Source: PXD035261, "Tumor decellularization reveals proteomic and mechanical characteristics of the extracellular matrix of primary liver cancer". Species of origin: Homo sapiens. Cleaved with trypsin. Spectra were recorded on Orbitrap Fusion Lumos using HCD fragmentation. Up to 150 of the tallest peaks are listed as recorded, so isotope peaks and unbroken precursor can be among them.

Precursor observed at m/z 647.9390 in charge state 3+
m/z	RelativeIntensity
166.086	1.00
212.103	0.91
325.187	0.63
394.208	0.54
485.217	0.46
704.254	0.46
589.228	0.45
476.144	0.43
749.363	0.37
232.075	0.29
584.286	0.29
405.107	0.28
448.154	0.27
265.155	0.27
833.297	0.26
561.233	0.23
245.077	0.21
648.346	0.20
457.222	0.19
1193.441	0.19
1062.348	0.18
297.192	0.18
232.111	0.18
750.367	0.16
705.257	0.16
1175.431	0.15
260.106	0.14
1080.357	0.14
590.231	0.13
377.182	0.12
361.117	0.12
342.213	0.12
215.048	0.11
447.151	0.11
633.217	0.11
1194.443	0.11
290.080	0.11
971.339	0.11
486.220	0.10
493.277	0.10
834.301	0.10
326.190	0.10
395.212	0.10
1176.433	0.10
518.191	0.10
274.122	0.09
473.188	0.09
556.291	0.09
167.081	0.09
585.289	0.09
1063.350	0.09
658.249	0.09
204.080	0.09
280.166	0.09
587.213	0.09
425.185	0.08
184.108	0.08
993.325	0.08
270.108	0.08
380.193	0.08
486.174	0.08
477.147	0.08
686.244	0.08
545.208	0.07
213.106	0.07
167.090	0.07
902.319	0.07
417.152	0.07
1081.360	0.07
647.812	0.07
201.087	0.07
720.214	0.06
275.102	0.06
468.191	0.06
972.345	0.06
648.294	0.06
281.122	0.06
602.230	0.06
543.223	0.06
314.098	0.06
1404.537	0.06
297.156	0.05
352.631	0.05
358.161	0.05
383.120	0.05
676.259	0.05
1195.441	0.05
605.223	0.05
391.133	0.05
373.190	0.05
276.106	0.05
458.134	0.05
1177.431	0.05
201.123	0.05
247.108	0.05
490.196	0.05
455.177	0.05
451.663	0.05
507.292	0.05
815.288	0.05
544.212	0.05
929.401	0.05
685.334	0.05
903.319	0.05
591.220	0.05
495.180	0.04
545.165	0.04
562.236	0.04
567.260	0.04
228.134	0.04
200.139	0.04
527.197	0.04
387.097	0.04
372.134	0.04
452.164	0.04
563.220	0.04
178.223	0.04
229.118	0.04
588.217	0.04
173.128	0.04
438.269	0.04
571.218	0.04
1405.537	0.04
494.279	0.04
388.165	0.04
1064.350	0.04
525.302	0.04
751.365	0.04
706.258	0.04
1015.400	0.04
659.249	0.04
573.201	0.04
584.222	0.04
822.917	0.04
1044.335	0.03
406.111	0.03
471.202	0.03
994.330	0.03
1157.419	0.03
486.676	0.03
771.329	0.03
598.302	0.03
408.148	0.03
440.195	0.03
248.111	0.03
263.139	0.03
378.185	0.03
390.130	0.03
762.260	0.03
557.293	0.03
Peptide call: AC[Carbamidomethyl]EDIDEC[Carbamidomethyl]SLPNIC[Carbamidomethyl]VF
Match probability: 99%
Mods: carbamidomethylation on C2, carbamidomethylation on C8 and carbamidomethylation on C14
Chemical formula: C80H124N20O30S3
Mass error: -0.1 ppm
Share of listed intensity explained: 54%
Bond coverage: 13 of 15
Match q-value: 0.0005
Termini: one end was not made by the enzyme
Order not shown by the fragments: A1-C2, P11-N12
Annotation: y1 = 166.086; internal LPN = 325.187; internal PNIC[Carbamidomethyl] = 485.217; b6 = 704.254; b5 = 589.228; b4 = 476.144; y6 = 749.363; b2 = 232.075; internal PNIC[Carbamidomethyl]V = 584.286; internal C[Carbamidomethyl]ED = 405.107; y2 = 265.155; b7 = 833.297; a5 = 561.233; b10 = 1193.441; b9-H2O = 1062.348; y6+i = 750.367; b6+i = 705.257; b10-H2O = 1175.431; b9 = 1080.357; b5+i = 590.231; b3 = 361.117; b10+i = 1194.443; internal PNIC[Carbamidomethyl]+i = 486.220; b7+i = 834.301; internal LPN+i = 326.190; b10-H2O+i = 1176.433; internal C[Carbamidomethyl]EDI = 518.191; internal EDID = 473.188; internal PNIC[Carbamidomethyl]V+i = 585.289; b9-H2O+i = 1063.350; a2 = 204.080; y3 = 425.185; b8 = 993.325; b4+i = 477.147; b6-H2O = 686.244; y1+i = 167.090; b9+i = 1081.360; b12 = 1404.537; internal EDI = 358.161; a6 = 676.259; b10+2i = 1195.441; internal IC[Carbamidomethyl]V = 373.190; b4-H2O = 458.134; b10-H2O+2i = 1177.431; internal EC[Carbamidomethyl]SL = 490.196; b7-H2O = 815.288; a5+i = 562.236; internal C[Carbamidomethyl]ED-H2O = 387.097; internal LPNI = 438.269; b5-H2O = 571.218; b12+i = 1405.537; internal NIC[Carbamidomethyl] = 388.165; b9-H2O+2i = 1064.350; y6+2i = 751.365; b6+2i = 706.258; internal C[Carbamidomethyl]ED+i = 406.111; b8+i = 994.330